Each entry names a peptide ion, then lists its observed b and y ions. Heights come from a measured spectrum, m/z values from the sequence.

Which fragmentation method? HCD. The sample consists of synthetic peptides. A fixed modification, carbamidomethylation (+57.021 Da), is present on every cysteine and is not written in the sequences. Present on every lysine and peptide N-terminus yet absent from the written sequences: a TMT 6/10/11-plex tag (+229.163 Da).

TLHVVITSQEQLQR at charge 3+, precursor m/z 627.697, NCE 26
390.252: 999 b(5)++
340.718: 949 b(4)++
291.184: 629 b(3)++
989.501: 629 y(8)
1102.585: 440 y(9)
581.361: 390 b(3)
888.453: 380 y(7)
446.795: 320 b(6)++
1201.654: 210 y(10)
673.363: 170 y(5)
680.429: 160 b(4)
801.421: 150 y(6)
497.318: 130 b(7)++
779.498: 120 b(5)
544.320: 100 y(4)
444.302: 90 b(2)
669.385: 70 b(10)++
175.119: 60 y(1)
733.414: 60 b(11)++
892.582: 60 b(6)
303.178: 50 y(2)
416.262: 50 y(3)
604.864: 50 b(9)++
495.254: 30 y(8)++
540.834: 30 b(8)++
551.796: 30 y(9)++
789.956: 30 b(12)++
444.730: 20 y(7)++
853.986: 20 b(13)++
1300.722: 20 y(11)
401.214: 10 y(6)++
601.330: 10 y(10)++

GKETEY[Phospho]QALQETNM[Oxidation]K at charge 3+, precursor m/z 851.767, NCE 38
723.358: 999 b(8)++
687.839: 959 b(7)++
502.295: 420 b(5)++
376.276: 400 y(1)
779.900: 350 b(9)++
623.810: 290 b(6)++
843.929: 220 b(10)++
387.250: 180 b(3)++
738.402: 140 y(4)
867.444: 130 y(5)
437.774: 110 b(4)++
637.354: 110 y(3)
995.503: 100 y(6)
523.311: 90 y(2)
1003.582: 80 b(5)
908.450: 70 b(11)++
1445.708: 60 b(8)
322.728: 50 b(2)++
1108.587: 50 y(7)
1374.671: 50 b(7)
287.192: 40 b(1)
644.450: 40 b(2)
773.492: 40 b(3)
1246.612: 40 b(6)
1558.792: 40 b(9)
874.540: 30 b(4)
1179.624: 30 y(8)
319.181: 10 y(3)++
369.704: 10 y(4)++
958.974: 10 b(12)++

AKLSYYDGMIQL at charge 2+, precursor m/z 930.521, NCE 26
800.944: 999 b(10)++
864.973: 959 b(11)++
650.371: 569 b(7)++
744.402: 569 b(9)++
260.160: 150 y(2)
373.245: 60 y(3)
678.882: 50 b(8)++
1299.735: 50 b(7)
1487.797: 50 b(9)
1600.881: 40 b(10)
592.858: 30 b(6)++
658.465: 30 b(2)
561.307: 20 y(5)
771.549: 20 b(3)
858.581: 20 b(4)
1021.645: 20 b(5)
1184.708: 20 b(6)
301.207: 10 b(1)
676.333: 10 y(6)

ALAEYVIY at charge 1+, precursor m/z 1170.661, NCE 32
777.434: 999 b(5)
876.503: 799 b(6)
614.371: 769 b(4)
989.587: 280 b(7)
485.328: 270 b(3)
414.291: 230 b(2)
301.207: 170 b(1)

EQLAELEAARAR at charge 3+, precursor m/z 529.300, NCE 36
800.435: 999 b(5)
393.733: 699 y(7)++
671.393: 679 b(4)
600.355: 649 b(3)
487.271: 599 b(2)
272.669: 569 y(5)++
175.119: 400 y(1)
614.344: 260 y(11)++
670.872: 230 b(10)++
673.374: 210 y(6)
544.331: 190 y(5)
706.391: 180 b(11)++
359.213: 170 b(1)
913.519: 170 b(6)
1042.562: 130 b(7)
786.458: 120 y(7)
246.156: 110 y(2)
550.315: 110 y(10)++
337.191: 80 y(6)++
915.501: 80 y(8)
986.538: 80 y(9)
473.294: 70 y(4)
402.257: 60 y(3)
458.254: 60 y(8)++
493.773: 60 y(9)++
237.151: 30 y(4)++
1099.622: 30 y(10)
1113.599: 20 b(8)
1184.636: 20 b(9)
1227.680: 10 y(11)

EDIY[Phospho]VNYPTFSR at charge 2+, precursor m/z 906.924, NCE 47
474.240: 999 b(2)
175.119: 350 y(1)
587.324: 330 b(3)
359.213: 260 b(1)
830.353: 190 b(4)
607.320: 140 y(5)
262.151: 90 y(2)
409.219: 70 y(3)
1043.465: 60 b(6)
770.383: 40 y(6)
929.422: 40 b(5)
510.267: 30 y(4)
884.426: 30 y(7)
492.251: 20 y(8)++